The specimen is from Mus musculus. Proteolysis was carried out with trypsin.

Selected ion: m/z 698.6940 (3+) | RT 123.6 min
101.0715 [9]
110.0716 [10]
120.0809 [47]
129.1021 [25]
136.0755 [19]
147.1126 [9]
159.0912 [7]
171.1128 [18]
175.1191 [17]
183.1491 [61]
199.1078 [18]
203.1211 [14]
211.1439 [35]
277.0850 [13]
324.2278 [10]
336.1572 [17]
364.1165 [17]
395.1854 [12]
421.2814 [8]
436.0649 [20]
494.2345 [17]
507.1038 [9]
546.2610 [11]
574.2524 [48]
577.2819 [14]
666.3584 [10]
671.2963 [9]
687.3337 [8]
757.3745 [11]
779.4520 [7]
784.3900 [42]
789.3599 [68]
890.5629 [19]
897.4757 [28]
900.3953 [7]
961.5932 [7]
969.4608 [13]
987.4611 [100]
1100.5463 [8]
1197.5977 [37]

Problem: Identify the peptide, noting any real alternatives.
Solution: M[Oxidation]ESPIPILPLPTPDAETEK - 99%

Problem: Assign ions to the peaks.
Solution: [(987.4611, "y(9)"), (789.3599, "y(7)"), (183.1491, "int PI-28"), (574.2524, "b(5)"), (784.3900, "b(7)"), (1197.5977, "y(11)"), (211.1439, "int PI"), (897.4757, "b(8)"), (129.1021, "y(1)-18"), (171.1128, "int PT-28"), (199.1078, "int PT"), (364.1165, "b(3)"), (494.2345, "y(9)^2"), (577.2819, "y(5)"), (277.0850, "b(2)"), (395.1854, "y(7)^2"), (546.2610, "a(5)"), (324.2278, "int IPI"), (147.1126, "y(1)"), (1100.5463, "y(10)"), (421.2814, "int PIPI")]

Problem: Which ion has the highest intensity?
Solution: The ion at m/z 987.4611 is y(9), corresponding to the last 9 residues (PTPDAETEK), charge 1+.

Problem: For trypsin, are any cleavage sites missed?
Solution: None present.

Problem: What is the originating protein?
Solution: Septin-5 (Septin5, Q9Z2Q6), residues 325 to 343; it is shared, with other genes numbering 1.